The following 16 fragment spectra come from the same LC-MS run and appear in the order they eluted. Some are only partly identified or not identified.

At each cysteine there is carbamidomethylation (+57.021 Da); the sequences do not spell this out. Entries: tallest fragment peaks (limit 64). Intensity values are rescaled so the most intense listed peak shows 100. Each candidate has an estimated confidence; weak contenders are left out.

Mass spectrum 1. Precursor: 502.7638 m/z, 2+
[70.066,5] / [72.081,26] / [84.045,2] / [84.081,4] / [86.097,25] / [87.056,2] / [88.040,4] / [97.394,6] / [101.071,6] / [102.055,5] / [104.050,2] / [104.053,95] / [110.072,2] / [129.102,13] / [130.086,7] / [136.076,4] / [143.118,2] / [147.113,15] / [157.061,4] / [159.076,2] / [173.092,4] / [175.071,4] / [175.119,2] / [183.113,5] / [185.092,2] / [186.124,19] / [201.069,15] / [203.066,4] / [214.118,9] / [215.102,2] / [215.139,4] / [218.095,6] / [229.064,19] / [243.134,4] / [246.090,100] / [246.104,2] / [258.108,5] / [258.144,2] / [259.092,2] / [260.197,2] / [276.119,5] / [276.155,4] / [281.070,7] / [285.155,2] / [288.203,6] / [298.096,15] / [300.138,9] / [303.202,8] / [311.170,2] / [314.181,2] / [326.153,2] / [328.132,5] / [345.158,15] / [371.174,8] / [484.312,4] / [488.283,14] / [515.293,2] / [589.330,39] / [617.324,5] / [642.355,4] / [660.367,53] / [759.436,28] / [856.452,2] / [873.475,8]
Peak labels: 147.113 y1 +K | 303.202 y3 +GV | 488.283 y5 +GQ | 589.330 y6 +T | 660.367 y7 +A | 759.436 y8 +V | 873.475 y9 +N | 246.090 b2 +MN | 345.158 b3 +V | 129.102 y1-H2O | 130.086 y1-NH3 | 642.355 y7-H2O | 856.452 y9-NH3 | 229.064 b2-NH3 | 328.132 b3-NH3 | 218.095 a2 | 159.076 int. TG | 173.092 int. AT | 186.124 int. NV-CO | 214.118 int. NV | 285.155 int. NVA | 72.081 imm. V | 84.045 imm. Q-NH3 | 84.081 imm. K-NH3 | 87.056 imm. N | 101.071 imm. Q | 104.053 imm. M
Candidate: MNVATGQGVK
Est. probability: 99%
Residues whose order the peaks leave open: G6-Q7, G8-V9

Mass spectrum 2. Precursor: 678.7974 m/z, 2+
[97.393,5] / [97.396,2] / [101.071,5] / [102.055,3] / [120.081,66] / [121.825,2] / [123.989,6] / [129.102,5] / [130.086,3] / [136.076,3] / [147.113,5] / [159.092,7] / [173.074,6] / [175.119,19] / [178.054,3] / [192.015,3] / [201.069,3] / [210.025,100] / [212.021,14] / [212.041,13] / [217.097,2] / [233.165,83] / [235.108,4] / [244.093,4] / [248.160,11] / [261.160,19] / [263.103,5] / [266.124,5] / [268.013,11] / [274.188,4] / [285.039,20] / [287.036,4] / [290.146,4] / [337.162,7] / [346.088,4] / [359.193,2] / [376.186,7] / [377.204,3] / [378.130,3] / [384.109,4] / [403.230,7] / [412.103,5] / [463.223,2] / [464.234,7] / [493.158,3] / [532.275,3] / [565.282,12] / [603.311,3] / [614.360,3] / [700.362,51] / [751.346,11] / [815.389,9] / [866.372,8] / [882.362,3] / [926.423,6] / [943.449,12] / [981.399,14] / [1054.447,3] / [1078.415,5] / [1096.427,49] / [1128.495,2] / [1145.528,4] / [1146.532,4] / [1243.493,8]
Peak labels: 147.113 y1 +K | 248.160 y2 +T | 377.204 y3 +E | 464.234 y4 +S | 565.282 y5 +T | 751.346 y7 +AD | 866.372 y8 +D | 981.399 y9 +D | 1096.427 y10 +D | 1243.493 y11 +F | 261.160 b2 +LF | 376.186 b3 +D | 129.102 y1-H2O | 130.086 y1-NH3 | 359.193 y3-H2O | 1078.415 y10-H2O | 233.165 a2 | 235.108 int. FD-CO | 263.103 int. FD | 346.088 int. DDD | 378.130 int. FDD | 493.158 int. FDDD | 102.055 imm. E | 120.081 imm. F
Candidate: LFDDDADTSETK
Est. probability: 99%
Residues whose order the peaks leave open: A6-D7

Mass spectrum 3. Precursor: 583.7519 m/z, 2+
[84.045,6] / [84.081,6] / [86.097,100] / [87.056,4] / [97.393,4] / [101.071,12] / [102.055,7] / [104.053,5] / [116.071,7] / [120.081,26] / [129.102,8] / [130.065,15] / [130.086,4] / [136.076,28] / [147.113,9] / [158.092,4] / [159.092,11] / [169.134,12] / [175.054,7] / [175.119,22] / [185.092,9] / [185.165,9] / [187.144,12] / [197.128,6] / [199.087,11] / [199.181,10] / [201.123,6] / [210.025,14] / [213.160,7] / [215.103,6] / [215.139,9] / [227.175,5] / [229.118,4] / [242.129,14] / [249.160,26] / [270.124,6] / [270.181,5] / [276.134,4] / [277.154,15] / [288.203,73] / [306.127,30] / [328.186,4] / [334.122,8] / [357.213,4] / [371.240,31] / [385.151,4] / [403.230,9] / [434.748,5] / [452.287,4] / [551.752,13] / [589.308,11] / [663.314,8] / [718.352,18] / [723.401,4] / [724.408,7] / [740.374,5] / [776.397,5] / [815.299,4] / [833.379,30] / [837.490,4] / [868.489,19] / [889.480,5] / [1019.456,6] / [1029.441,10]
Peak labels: 175.119 y1 +R | 288.203 y2 +L | 403.230 y3 +D | 589.308 y4 +W | 718.352 y5 +E | 833.379 y6 +D | 1019.456 y7 +W | 334.122 b2 +M(+15.99)W | 158.092 y1-NH3 | 270.124 b2-CH4SO | 385.151 b3-CH4SO | 815.299 b6-CH4SO | 306.127 a2 | 551.752 precursor-CH4SO++ | 201.123 int. DL-CO | 229.118 int. DL | 84.045 imm. E-H2O | 86.097 imm. L/I | 102.055 imm. E | 104.053 imm. M | 159.092 imm. W
Candidate: M(+15.99)WDEWDLR
Est. probability: 99%
Residues whose order the peaks leave open: none

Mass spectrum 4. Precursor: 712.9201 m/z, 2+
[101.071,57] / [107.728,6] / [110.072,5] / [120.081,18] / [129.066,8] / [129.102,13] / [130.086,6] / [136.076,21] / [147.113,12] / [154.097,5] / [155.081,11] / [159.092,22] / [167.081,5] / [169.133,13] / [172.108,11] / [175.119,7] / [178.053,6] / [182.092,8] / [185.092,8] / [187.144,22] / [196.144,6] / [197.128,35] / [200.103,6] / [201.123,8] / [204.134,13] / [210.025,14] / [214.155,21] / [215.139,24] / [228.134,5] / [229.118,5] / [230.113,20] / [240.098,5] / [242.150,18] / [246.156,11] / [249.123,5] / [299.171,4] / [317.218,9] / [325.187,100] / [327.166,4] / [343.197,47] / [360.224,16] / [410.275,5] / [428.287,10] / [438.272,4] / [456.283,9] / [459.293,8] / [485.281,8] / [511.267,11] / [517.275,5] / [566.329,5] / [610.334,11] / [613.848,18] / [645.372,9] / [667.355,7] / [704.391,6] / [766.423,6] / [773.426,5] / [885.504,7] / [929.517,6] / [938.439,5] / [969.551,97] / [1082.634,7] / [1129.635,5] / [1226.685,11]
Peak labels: 147.113 y1 +K | 204.134 y2 +G | 360.224 y4 +GV | 459.293 y5 +V | 645.372 y6 +W | 773.426 y7 +Q | 969.551 y9 +PV | 485.281 y9++ | 1082.634 y10 +I | 215.139 b2 +IT | 343.197 b3 +Q | 456.283 b4 +I | 129.102 y1-H2O | 130.086 y1-NH3 | 197.128 b2-H2O | 325.187 b3-H2O | 438.272 b4-H2O | 187.144 a2 | 428.287 a4 | 214.155 int. QI-CO | 228.134 int. VQ | 230.113 int. TQ | 242.150 int. QI | 511.267 int. PVQW | 610.334 int. PVQWV | 667.355 int. PVQWVG | 101.071 imm. Q | 159.092 imm. W
Candidate: ITQIPVQWVGVGK
Est. probability: 99%
Residues whose order the peaks leave open: I1-T2, P5-V6, G10-V11

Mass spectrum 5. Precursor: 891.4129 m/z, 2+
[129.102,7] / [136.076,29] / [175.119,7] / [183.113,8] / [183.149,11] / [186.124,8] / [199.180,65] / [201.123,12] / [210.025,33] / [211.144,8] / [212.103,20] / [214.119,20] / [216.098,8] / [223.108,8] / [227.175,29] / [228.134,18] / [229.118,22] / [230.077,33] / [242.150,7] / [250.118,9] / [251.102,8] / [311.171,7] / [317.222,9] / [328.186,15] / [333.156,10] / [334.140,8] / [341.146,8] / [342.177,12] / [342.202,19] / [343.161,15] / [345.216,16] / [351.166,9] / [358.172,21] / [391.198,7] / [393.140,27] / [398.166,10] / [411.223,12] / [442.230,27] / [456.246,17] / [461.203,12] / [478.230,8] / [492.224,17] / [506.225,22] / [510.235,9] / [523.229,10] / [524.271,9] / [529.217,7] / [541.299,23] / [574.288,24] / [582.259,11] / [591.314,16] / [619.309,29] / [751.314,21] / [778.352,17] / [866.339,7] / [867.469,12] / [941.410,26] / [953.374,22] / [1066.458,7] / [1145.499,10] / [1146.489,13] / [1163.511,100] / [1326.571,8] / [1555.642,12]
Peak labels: 223.108 y2 +GF | 523.229 y4 +HY | 751.314 y7 +GGN | 866.339 y8 +D | 953.374 y9 +S | 1066.458 y10 +L | 1163.511 y11 +P | 582.259 y11++ | 1326.571 y12 +Y | 1555.642 y14 +DN | 227.175 b2 +LI | 342.202 b3 +D | 456.246 b4 +N | 619.309 b5 +Y | 1145.499 y11-H2O | 1146.489 y11-NH3 | 199.180 a2 | 591.314 a5 | 230.077 int. DGG | 343.161 int. IDN | 393.140 int. DNY | 506.225 int. IDNY | 136.076 imm. Y
Candidate: LIDNYPLSDGGNHYGF
Est. probability: 99%
Residues whose order the peaks leave open: G10-N12, H13-Y14, G15-F16

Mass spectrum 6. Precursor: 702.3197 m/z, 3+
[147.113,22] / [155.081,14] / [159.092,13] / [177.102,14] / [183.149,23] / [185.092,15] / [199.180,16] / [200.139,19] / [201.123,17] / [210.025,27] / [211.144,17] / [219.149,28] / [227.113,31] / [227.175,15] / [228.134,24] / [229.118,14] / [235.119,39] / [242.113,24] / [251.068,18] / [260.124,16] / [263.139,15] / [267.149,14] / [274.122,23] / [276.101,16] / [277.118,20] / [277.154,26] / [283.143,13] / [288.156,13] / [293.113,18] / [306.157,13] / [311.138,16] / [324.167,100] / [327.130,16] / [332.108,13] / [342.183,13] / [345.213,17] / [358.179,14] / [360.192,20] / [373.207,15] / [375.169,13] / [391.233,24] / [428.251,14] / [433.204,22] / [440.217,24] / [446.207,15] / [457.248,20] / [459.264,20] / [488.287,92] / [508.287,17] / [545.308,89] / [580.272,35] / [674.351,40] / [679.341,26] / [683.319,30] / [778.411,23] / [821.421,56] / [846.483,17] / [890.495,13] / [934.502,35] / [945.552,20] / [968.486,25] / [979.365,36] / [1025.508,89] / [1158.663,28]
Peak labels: 147.113 y1 +K | 391.233 y3 +PF | 488.287 y4 +P | 545.308 y5 +G | 674.351 y6 +E | 821.421 y7 +F | 968.486 y8 +F | 1025.508 y9 +G | 274.122 b2 +IC | 375.169 b3 +T | 446.207 b4 +A | 979.365 b9 | 277.154 y2-NH3 | 242.113 int. TAS-H2O | 260.124 int. TAS | 332.108 int. SED | 342.183 int. PPF
Candidate: ICTASEDSDVGFFEGPPFK picked at isotope +2
Est. probability: 99%
Residues whose order the peaks leave open: I1-C2, S5-D9, P17-F18

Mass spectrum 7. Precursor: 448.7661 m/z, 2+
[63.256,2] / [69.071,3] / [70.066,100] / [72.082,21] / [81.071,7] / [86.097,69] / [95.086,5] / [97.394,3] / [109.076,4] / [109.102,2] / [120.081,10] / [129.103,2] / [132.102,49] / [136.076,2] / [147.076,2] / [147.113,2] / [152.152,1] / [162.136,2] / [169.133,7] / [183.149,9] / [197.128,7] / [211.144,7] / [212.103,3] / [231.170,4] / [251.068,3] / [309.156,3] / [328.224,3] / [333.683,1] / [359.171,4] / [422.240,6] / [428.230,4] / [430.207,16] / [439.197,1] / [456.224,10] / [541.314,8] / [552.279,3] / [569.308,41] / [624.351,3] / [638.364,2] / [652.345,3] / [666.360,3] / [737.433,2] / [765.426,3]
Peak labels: 132.102 y1 +I | 231.170 y2 +V | 328.224 y3 +P | 211.144 b2 +LP | 422.240 b4 +PN | 569.308 b5 +F | 666.360 b6 +P | 765.426 b7 +V | 552.279 b5-NH3 | 183.149 a2 | 541.314 a5 | 638.364 a6 | 737.433 a7 | 169.133 int. PV-CO | 197.128 int. PV | 212.103 int. PN | 309.156 int. PPN | 359.171 int. PNF | 456.224 int. PPNF | 652.345 int. PPNFPV | 70.066 imm. P | 72.082 imm. V | 86.097 imm. L/I | 120.081 imm. F
Candidate: LPPNFPVI
Est. probability: 95%
Residues whose order the peaks leave open: L1-P2, P3-N4

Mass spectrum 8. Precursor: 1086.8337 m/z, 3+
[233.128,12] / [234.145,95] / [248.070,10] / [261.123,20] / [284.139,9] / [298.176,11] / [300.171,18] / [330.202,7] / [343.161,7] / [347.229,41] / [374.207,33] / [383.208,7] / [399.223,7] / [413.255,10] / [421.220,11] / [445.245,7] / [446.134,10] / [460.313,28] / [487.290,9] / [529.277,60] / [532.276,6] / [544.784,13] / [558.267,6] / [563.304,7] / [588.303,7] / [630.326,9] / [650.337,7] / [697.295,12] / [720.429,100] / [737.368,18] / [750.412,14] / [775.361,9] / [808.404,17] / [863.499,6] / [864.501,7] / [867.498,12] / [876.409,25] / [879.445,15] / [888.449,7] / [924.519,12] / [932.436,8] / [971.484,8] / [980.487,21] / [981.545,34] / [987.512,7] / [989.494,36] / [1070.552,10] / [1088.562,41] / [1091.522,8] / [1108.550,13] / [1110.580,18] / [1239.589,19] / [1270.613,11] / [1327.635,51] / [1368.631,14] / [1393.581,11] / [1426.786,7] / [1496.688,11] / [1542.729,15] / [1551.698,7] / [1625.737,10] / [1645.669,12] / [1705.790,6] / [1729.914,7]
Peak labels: 234.145 y2 +SK | 347.229 y3 +I | 460.313 y4 +L | 720.429 y6 +PY | 867.498 y7 +F | 924.519 y8 +G | 981.545 y9 +G | 1110.580 y10 +E | 1270.613 y11 +C | 1327.635 y12 +G | 1542.729 y14 +SQ | 1705.790 y15 +Y | 298.176 b3 +TPV | 445.245 b4 +F | 532.276 b5 +S | 876.409 b8 +TQD | 989.494 b9 +I | 1088.562 b10 +V | 1551.698 b14 | 330.202 y3-NH3 | 971.484 b9-H2O | 1070.552 b10-H2O | 233.128 int. PY-CO | 248.070 int. SC | 261.123 int. PY | 374.207 int. PYL | 487.290 int. PYLI
Candidate: TPVFSTQDIVSCSEYSQGCEGGFPYLISK picked at isotope +2
Est. probability: 99%
Residues whose order the peaks leave open: T1-V3, T6-D8, S11-E14, S16-Q17, P24-Y25, S28-K29

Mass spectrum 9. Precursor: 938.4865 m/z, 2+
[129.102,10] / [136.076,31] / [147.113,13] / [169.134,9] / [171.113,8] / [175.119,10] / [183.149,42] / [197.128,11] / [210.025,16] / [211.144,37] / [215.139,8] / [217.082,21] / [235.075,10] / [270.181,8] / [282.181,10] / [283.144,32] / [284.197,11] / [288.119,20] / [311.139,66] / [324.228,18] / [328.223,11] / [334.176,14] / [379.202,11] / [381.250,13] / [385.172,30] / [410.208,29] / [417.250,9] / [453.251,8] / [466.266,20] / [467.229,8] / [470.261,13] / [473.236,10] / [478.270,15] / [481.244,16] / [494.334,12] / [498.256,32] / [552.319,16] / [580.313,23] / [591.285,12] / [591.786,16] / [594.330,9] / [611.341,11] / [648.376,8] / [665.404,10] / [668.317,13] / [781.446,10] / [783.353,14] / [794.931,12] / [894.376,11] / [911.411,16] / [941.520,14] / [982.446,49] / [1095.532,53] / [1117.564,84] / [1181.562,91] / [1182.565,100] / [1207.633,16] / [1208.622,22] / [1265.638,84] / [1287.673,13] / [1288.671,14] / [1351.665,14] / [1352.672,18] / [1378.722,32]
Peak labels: 175.119 y1 +R | 1181.562 y11 | 591.285 y11++ | 1351.665 y13 +GL | 311.139 b2 +YF | 410.208 b3 +V | 580.313 b5 +LG | 1117.564 y11-CH4SO | 1287.673 y13-CH4SO | 283.144 a2 | 552.319 a5 | 270.181 int. VLG | 284.197 int. LGL | 381.250 int. LGLP | 417.250 int. FVLG | 136.076 imm. Y | 591.786 y11++ isotope | 1182.565 y11 isotope | 1288.671 y13-CH4SO isotope | 1352.672 y13 isotope
Candidate: YFVLGLPTGSSPLGM(+15.99)YR picked at isotope +2
Est. probability: 40%
Alternatives: YFVLGLP(+15.99)TGSSPLGMYR picked at isotope +2, 10%; YFVLGLPTGSSP(+15.99)LGMYR picked at isotope +2, 10%
The doubt is over which residue is modified.

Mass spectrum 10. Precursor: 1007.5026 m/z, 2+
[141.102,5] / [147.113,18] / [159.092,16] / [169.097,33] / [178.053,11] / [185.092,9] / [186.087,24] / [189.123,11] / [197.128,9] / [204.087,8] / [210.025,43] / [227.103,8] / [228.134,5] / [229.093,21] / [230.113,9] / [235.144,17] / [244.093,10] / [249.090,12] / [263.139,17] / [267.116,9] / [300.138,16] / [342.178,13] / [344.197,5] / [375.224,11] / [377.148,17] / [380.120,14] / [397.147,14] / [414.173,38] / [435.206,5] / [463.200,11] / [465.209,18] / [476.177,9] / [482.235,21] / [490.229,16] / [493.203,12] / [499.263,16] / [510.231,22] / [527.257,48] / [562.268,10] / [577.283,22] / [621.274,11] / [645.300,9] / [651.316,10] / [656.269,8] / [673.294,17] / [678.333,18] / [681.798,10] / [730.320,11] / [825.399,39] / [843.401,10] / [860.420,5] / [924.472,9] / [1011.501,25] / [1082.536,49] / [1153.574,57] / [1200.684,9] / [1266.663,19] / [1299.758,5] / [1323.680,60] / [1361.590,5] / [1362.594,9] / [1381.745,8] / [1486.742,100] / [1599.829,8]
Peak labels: 147.113 y1 +K | 375.224 y3 +ID | 577.283 y5 +SD | 678.333 y6 +T | 825.399 y7 +F | 924.472 y8 +V | 1011.501 y9 +S | 1082.536 y10 +A | 1153.574 y11 +A | 1266.663 y12 +L | 1323.680 y13 +G | 1486.742 y14 +Y | 1599.829 y15 +I | 186.087 b2 +AN | 414.173 b4 +NN | 527.257 b5 +I | 860.420 b8 +YGL | 397.147 b4-NH3 | 510.231 b5-NH3 | 673.294 b6-NH3 | 730.320 b7-NH3 | 843.401 b8-NH3 | 499.263 a5 | 228.134 int. NI | 229.093 int. NN | 230.113 int. AAS | 342.178 int. NNI
Candidate: ANNNIYGLAASVFTSDIDK picked at isotope +1
Est. probability: 99%
Residues whose order the peaks leave open: A1-N2, S15-D16, I17-D18

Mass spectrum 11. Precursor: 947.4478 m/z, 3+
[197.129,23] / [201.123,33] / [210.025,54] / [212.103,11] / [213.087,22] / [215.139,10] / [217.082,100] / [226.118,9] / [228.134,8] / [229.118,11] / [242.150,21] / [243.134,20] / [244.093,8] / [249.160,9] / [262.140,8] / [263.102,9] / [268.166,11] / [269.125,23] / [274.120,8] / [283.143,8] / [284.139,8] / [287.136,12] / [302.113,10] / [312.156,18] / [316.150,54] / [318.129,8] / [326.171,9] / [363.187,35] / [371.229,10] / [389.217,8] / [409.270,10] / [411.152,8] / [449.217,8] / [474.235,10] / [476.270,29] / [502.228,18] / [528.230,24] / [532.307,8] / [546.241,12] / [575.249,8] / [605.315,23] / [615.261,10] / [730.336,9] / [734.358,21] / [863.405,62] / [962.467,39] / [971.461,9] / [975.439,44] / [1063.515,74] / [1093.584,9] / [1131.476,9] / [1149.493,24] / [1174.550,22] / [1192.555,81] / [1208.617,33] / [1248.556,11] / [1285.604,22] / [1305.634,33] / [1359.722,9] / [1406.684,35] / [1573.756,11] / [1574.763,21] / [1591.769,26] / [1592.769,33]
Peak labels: 262.140 y2 +DK | 363.187 y3 +T | 476.270 y4 +L | 605.315 y5 +E | 734.358 y6 +E | 863.405 y7 +E | 962.467 y8 +V | 1063.515 y9 +T | 1192.555 y10 +E | 1305.634 y11 +L | 1406.684 y12 +T | 1591.769 y14 +GQ | 217.082 b2 +SE | 316.150 b3 +V | 546.241 b5 +TE | 1149.493 b11 | 1248.556 b12 +V | 1174.550 y10-H2O | 1573.756 y14-H2O | 528.230 b5-H2O | 615.261 b6-H2O | 1131.476 b11-H2O | 197.129 int. TL-H2O | 201.123 int. VT | 215.139 int. TL | 228.134 int. AVG | 229.118 int. EV | 243.134 int. LE | 269.125 int. SQA-H2O | 287.136 int. SQA | 318.129 int. TES | 1574.763 y14-H2O isotope | 1592.769 y14 isotope
Candidate: SEVTESETSQAVGQTLETVEEELTDK picked at isotope +1
Est. probability: 99%
Residues whose order the peaks leave open: S1-E2, T4-E5, S6-A11, G13-Q14, D25-K26

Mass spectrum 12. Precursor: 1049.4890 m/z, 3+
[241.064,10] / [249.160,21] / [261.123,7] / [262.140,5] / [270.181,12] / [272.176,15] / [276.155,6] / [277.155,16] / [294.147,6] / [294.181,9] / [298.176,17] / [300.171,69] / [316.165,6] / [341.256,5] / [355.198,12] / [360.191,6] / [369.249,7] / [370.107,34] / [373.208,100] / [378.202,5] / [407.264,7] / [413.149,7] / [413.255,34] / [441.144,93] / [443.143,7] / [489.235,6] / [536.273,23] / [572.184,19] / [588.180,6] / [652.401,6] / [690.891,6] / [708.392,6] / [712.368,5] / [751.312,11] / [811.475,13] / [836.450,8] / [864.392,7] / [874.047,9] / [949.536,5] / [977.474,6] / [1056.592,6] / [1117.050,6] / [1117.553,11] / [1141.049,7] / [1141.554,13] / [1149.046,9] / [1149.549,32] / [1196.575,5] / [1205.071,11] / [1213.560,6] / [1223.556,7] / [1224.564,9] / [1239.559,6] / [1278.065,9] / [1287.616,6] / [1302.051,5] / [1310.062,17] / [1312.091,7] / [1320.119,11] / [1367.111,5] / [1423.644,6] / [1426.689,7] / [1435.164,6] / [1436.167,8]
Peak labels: 262.140 y2 +DK | 751.312 y7 | 864.392 y8 +I | 977.474 y9 +L | 489.235 y9++ | 1310.062 y23++ | 300.171 b2 +LW | 413.255 b3 +I | 1141.049 b19++ | 1278.065 y23-CH4SO++ | 272.176 a2 | 373.208 int. ITSA | 1141.554 b19++ isotope
Candidate: LWILPETDQMM(+15.99)AQEEAQHLITSADDDK picked at isotope +2
Est. probability: 40%
Alternatives: LWILPETDQM(+15.99)MAQEEAQHLITSADDDK picked at isotope +2, 35%; LWILP(+15.99)ETDQMMAQEEAQHLITSADDDK picked at isotope +2, 10%
The doubt is over which residue is modified.
Likely co-fragmented peptide: LYTEPSSTLHQEFADSEM(+15.99)NLQSDVLFK (3+), giving 277.155 b2 | 294.181 y2 | 378.202 b3 | 407.264 y3 | 708.392 y6 | 836.450 y7 | 949.536 y8 | 1426.689 y12

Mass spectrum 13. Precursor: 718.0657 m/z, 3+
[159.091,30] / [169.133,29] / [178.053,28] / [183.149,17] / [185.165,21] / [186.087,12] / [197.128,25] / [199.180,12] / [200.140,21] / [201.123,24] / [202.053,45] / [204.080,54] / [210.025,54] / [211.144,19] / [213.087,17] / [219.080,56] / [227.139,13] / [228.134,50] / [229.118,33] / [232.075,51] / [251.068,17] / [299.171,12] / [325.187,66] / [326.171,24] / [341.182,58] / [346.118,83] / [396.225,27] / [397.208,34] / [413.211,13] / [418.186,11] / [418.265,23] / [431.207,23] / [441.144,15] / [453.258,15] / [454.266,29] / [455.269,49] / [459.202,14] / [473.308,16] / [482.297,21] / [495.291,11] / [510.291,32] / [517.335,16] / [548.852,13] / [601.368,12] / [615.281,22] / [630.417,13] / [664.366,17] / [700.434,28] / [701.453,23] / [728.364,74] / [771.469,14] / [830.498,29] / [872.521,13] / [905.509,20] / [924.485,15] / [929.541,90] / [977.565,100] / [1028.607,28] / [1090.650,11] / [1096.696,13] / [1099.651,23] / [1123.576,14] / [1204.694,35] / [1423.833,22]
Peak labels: 473.308 y4 | 601.368 y5 +Q | 700.434 y6 +V | 771.469 y7 +A | 872.521 y8 +T | 929.541 y9 +G | 1028.607 y10 +V | 1099.651 y11 +A | 1423.833 y14 +PVQ | 219.080 b2 +AM(+15.99) | 615.281 b6 | 728.364 b7 +L | 924.485 b9 +PV | 1123.576 b11 +QA | 664.366 b7-CH4SO | 228.134 int. AVG | 299.171 int. VQA | 325.187 int. PVQ | 326.171 int. PDL | 396.225 int. PVQA | 397.208 int. PDLA | 413.211 int. AVQN | 495.291 int. PVQAV | 510.291 int. PDLAL
Candidate: AM(+15.99)PDLALPVQAVGTAVQNLVK picked at isotope +1
Est. probability: 98%
Residues whose order the peaks leave open: A1-M2, P3-A6, P8-V9, N18-K21

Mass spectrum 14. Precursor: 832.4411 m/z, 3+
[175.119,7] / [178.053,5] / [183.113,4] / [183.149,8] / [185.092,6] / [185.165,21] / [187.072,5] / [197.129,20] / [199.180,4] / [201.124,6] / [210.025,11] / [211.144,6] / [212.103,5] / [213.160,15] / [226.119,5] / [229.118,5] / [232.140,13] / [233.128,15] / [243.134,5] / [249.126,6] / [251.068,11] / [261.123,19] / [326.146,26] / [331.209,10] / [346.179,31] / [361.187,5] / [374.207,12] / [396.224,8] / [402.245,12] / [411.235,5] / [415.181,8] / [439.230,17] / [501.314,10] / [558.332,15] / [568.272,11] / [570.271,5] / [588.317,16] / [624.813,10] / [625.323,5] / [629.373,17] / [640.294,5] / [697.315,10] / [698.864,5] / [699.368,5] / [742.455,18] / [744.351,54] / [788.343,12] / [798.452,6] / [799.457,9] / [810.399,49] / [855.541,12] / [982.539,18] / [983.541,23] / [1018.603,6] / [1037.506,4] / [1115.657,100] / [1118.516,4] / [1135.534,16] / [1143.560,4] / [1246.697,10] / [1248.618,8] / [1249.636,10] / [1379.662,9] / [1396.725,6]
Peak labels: 175.119 y1 +R | 232.140 y2 +G | 331.209 y3 +V | 402.245 y4 +A | 501.314 y5 +V | 629.373 y6 +Q | 742.455 y7 +L | 855.541 y8 +L | 1018.603 y9 +Y | 1115.657 y10 +P | 558.332 y10++ | 1246.697 y11 +M | 415.181 b4 | 640.294 b6 +PQ | 697.315 b7 +G | 810.399 b8 +I | 1135.534 b11 +PNN | 1248.618 b12 +L | 1379.662 b13 +M | 1118.516 b11-NH3 | 183.149 int. IP-CO | 187.072 int. GE | 211.144 int. IP | 212.103 int. PN | 226.119 int. PQ | 233.128 int. PY-CO | 261.123 int. PY | 326.146 int. PNN | 374.207 int. PYL | 396.224 int. PQGI | 439.230 int. IPNN | 570.271 int. PNNLM
Candidate: IGEDPQGIPNNLMPYLLQVAVGR picked at isotope +1
Est. probability: 99%
Residues whose order the peaks leave open: I1-D4, P5-Q6, P9-N11

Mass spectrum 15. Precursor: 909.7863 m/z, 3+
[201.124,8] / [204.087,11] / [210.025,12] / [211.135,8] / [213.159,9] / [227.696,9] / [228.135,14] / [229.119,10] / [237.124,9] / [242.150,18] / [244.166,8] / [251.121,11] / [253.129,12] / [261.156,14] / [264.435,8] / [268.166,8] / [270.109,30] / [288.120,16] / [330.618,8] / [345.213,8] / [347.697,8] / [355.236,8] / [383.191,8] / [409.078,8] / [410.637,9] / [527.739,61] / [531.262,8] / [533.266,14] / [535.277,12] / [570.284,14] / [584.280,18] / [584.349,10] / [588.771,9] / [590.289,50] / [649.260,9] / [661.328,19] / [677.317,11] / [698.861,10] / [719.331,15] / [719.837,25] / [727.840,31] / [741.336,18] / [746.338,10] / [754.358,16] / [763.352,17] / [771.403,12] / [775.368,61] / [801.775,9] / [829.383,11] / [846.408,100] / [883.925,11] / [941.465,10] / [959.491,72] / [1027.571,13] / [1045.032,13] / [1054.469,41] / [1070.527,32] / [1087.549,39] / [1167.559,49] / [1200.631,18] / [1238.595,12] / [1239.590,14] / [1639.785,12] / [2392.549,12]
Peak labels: 261.156 y2 +NK | 533.266 y5 +GNT | 590.289 y6 +G | 661.328 y7 +A | 775.368 y8 +N | 846.408 y9 +A | 959.491 y10 +L | 1087.549 y11 +Q | 1200.631 y12 +I | 741.336 b7 | 1054.469 b10 +ANQ | 527.739 b10++ | 1167.559 b11 +I | 584.280 b11++ | 1238.595 b12 +A | 677.317 b13++ +D | 727.840 b14++ +T | 763.352 b15++ +A | 883.925 b17++ +IQ | 829.383 y9-NH3 | 1070.527 y11-NH3 | 535.277 y11-H2O++ | 719.331 b14-NH3++ | 754.358 b15-H2O++ | 242.150 int. QI | 270.109 int. ADT-H2O | 288.120 int. ADT | 355.236 int. IQL | 719.837 b14-NH3++ isotope | 1239.590 b12 isotope
Candidate: AGAFEHQANQIADTAIQLANAGGNTNK picked at isotope +2
Est. probability: 99%
Residues whose order the peaks leave open: A1-Q7, A8-Q10, G23-T25, N26-K27

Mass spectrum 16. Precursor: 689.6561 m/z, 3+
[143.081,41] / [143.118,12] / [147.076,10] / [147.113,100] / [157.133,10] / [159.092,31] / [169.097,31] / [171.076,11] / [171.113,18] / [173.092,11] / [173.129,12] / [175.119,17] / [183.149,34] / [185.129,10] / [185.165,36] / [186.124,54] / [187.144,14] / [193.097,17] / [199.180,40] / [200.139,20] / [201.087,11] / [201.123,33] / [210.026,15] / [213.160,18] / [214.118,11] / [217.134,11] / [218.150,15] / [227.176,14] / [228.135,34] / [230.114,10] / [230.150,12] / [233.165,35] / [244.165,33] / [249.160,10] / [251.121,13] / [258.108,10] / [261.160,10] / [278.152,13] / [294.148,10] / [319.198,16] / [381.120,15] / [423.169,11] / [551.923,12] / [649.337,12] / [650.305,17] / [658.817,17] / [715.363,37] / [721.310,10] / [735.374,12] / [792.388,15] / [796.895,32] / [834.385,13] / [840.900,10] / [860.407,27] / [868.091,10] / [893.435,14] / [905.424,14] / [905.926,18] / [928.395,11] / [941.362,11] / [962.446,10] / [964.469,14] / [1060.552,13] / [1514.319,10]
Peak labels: 147.113 y1 +K | 218.150 y2 +A | 319.198 y3 +T | 658.817 y13++ | 715.363 y14++ +I | 796.895 y15++ +Y | 905.424 y17++ +GC | 962.446 y18++ +N | 143.081 b2 +AA | 200.139 y2-H2O | 201.123 y2-NH3 | 735.374 y8-NH3 | 650.305 y13-NH3++ | 381.120 int. GCY | 905.926 y17++ isotope
Candidate: AANGCYIQGHQNGSFAATAK picked at isotope +1
Est. probability: 85%
Residues whose order the peaks leave open: G4-C5, Q8-A17

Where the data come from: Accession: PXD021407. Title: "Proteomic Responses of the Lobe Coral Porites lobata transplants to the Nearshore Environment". Taxonomy: Porites lobata. Recorded for this sample: material: coral fragment; extract: host S9 post-mitochondrial protein fraction, tryptic digest. Proteolysis: trypsin. Precursors were fragmented using HCD; instrument: Q Exactive.